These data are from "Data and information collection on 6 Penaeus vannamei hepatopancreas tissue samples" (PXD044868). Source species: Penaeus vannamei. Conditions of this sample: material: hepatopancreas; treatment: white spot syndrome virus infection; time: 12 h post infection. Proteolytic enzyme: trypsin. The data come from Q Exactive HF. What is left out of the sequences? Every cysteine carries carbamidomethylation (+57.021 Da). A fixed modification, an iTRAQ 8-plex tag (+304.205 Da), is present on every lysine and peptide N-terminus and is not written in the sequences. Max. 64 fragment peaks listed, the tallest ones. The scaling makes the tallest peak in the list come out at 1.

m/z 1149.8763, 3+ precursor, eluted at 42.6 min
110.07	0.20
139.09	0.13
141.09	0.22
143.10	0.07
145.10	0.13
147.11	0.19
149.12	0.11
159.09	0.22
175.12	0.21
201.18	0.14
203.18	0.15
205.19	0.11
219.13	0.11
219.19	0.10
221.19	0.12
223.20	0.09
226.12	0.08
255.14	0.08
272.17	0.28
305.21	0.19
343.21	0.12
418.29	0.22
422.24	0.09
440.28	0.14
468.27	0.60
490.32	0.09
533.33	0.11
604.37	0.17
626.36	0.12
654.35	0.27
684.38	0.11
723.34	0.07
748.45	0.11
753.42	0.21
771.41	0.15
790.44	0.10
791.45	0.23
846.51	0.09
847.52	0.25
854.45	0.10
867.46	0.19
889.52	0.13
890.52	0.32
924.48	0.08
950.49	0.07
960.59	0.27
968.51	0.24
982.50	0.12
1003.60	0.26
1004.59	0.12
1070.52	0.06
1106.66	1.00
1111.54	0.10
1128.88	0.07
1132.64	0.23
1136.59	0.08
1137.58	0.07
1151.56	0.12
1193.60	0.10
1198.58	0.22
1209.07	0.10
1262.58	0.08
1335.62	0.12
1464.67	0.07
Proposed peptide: YWVNTPAGPVWDTQEHSEQM(+15.99)SGGNLAPR (0.90)
Calculated mass: 3446.6257 Da; Backbone bonds with an ion: 12 of 27; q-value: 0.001; Observed mass: 3446.607 Da
Labelled peaks: 110.07 (immonium H) | 159.09 (immonium W) | 175.12 (y1) | 226.12 (int. PAG) | 255.14 (y2-17) | 272.17 (y2) | 343.21 (y3) | 422.24 (int. PAGPV) | 440.28 (a1) | 468.27 (b1) | 626.36 (a2) | 654.35 (b2) | 684.38 (y7) | 753.42 (b3) | 771.41 (y8) | 854.45 (y9-64) | 867.46 (b4) | 950.49 (b5-18) | 968.51 (b5) | 982.50 (y10-64) | 1111.54 (y11-64) | 1136.59 (b7) | 1198.58 (y12-64) | 1262.58 (y12) | 1464.67 (y14-64)